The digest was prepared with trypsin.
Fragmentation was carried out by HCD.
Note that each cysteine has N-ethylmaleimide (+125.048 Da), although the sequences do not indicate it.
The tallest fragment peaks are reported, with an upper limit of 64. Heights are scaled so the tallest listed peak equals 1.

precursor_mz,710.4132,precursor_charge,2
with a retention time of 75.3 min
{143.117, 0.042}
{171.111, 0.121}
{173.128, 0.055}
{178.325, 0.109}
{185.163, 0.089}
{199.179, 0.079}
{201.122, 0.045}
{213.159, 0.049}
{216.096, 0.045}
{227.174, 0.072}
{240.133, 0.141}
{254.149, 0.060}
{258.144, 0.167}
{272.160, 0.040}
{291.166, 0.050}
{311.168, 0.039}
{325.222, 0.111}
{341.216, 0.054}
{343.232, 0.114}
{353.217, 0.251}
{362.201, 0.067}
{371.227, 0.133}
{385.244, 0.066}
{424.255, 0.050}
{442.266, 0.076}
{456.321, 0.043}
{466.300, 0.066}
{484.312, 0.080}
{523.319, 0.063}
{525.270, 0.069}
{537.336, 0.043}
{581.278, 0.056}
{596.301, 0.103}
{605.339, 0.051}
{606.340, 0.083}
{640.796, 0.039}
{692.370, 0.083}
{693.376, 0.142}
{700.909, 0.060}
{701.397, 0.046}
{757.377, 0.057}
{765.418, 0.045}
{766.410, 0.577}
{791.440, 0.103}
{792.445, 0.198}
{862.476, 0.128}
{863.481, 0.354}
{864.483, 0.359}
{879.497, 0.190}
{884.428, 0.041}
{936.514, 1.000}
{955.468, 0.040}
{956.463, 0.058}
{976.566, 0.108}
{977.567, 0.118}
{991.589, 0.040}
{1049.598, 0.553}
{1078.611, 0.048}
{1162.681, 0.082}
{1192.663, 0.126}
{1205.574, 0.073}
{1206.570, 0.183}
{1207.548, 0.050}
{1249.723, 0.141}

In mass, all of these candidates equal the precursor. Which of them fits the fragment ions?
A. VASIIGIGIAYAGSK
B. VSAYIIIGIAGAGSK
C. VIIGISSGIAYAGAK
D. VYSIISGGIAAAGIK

Answer: A (VASIIGIGIAYAGSK).

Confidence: confident, 99%
Matched peaks: 143.117 [a2]; 171.111 [b2]; 173.128 [internal SI-CO]; 201.122 [internal SI]; 216.096 [internal AGS]; 240.133 [b3-H2O]; 254.149 [internal ASI-H2O]; 258.144 [b3]; 272.160 [internal ASI]; 291.166 [y3]; 343.232 [a4]; 353.217 [b4-H2O]; 362.201 [y4]; 371.227 [b4]; 385.244 [internal ASII]; 466.300 [b5-H2O]; 484.312 [b5]; 523.319 [b6-H2O]; 525.270 [y5]; 596.301 [y6]; 692.370 [y7-NH3]; 701.397 [prec-H2O²⁺]; 766.410 [y8]; 862.476 [y9-NH3]; 879.497 [y9]; 936.514 [y10]; 1049.598 [y11]; 1162.681 [y12]; 1249.723 [y13]
Another precursor seems to contribute: LLNTLAVSPSVFR (2+, m/z 708.91): 227.174 [b2]; 341.216 [b3]; 442.266 [b4]; 605.339 [y5]; 791.440 [y7]